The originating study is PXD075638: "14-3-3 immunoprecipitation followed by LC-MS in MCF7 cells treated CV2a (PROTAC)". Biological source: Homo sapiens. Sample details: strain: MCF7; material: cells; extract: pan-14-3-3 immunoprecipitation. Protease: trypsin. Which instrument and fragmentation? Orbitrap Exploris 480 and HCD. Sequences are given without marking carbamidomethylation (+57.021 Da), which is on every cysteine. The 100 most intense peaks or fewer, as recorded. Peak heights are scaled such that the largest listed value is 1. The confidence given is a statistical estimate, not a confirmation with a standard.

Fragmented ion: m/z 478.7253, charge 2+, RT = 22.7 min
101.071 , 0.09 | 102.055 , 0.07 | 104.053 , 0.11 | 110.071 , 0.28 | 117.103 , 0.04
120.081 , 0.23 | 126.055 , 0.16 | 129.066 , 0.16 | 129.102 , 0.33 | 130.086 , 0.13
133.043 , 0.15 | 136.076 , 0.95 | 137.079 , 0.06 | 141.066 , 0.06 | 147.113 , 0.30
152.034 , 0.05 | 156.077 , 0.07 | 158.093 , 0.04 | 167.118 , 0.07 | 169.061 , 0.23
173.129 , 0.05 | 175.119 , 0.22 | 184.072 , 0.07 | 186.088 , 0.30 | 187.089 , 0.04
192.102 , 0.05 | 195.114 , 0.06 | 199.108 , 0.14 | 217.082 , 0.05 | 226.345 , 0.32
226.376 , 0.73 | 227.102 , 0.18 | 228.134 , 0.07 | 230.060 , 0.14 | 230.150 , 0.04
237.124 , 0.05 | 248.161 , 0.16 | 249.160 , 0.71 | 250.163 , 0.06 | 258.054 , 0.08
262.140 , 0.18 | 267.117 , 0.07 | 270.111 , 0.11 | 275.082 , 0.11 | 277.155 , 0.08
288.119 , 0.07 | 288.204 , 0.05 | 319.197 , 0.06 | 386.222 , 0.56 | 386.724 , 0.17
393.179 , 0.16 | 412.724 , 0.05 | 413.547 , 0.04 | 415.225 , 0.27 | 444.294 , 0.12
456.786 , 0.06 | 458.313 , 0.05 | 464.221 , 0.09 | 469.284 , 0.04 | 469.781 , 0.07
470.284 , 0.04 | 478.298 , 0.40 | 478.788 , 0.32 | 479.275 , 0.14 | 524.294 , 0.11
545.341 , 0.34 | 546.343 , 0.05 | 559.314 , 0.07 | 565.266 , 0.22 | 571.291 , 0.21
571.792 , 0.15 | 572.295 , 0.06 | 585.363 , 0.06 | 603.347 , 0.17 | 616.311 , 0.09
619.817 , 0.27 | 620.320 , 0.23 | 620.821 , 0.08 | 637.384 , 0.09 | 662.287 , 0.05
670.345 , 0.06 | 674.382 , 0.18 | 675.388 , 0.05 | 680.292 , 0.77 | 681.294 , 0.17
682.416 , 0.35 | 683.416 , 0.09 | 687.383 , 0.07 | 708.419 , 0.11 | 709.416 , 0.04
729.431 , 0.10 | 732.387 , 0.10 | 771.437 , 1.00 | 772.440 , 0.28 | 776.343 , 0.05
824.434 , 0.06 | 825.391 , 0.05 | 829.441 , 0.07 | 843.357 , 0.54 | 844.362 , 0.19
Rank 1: LYDTAMDK, 99%
Modified residues: none
Chemical formula: C41H65N9O15S
Calculated mass: 955.4321 Da
Explained intensity: 31%
Backbone bonds with an ion: 7 of 7
Source protein: Disks large homolog 5 (DLG5, Q8TDM6)
Neutral mass: 955.436 Da
Stretches of unproven order: none
Identified fragments:
104.053,immonium M
129.102,y1-H2O
130.086,y1-NH3
136.076,immonium Y
137.079,immonium Y+i
147.113,y1
249.160,a2
250.163,a2+i
262.140,y2
270.111,int. DTA-H2O
277.155,b2
288.119,int. DTA
393.179,y3
464.221,y4
565.266,y5
662.287,y6-H2O
680.292,y6
681.294,y6+i
843.357,y7
844.362,y7+i